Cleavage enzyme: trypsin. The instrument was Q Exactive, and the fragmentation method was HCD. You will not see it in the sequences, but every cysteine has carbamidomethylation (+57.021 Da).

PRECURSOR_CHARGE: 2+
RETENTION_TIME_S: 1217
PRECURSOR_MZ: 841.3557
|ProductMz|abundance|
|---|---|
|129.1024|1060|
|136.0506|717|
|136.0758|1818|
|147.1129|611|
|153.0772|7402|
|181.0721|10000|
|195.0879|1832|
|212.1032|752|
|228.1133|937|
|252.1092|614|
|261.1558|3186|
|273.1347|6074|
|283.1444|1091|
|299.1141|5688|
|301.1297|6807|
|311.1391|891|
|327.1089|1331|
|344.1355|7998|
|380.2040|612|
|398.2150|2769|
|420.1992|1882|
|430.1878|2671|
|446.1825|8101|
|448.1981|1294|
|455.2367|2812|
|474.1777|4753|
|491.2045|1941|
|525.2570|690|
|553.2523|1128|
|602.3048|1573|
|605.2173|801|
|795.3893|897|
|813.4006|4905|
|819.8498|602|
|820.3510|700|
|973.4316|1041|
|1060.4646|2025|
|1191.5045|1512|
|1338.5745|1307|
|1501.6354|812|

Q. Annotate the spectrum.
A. y1-H2O 129.1024 | Imm-Y 136.0758 | y1 147.1129 | a1 153.0772 | b1 181.0721 | int GH 195.0879 | int PN 212.1032 | int GHG 252.1092 | y3 261.1558 | int YF-CO 283.1444 | int YF 311.1391 | b2 344.1355 | y4-H2O 380.2040 | y4 398.2150 | y5 455.2367 | b3 491.2045 | int PNFGH 553.2523 | y6 602.3048 | y8 813.4006 | y9 973.4316 | y10 1060.4646 | y11 1191.5045 | y12 1338.5745 | y13 1501.6354

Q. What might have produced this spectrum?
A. [Carbamyl]-HYFMSCPNFGHGGK
P(correct): 85%
Lower-ranked matches: none of these 15%

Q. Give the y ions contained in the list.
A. y1, y3, y4, y5, y6, y8, y9, y10, y11, y12 and y13.

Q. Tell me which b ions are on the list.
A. b1, b2 and b3.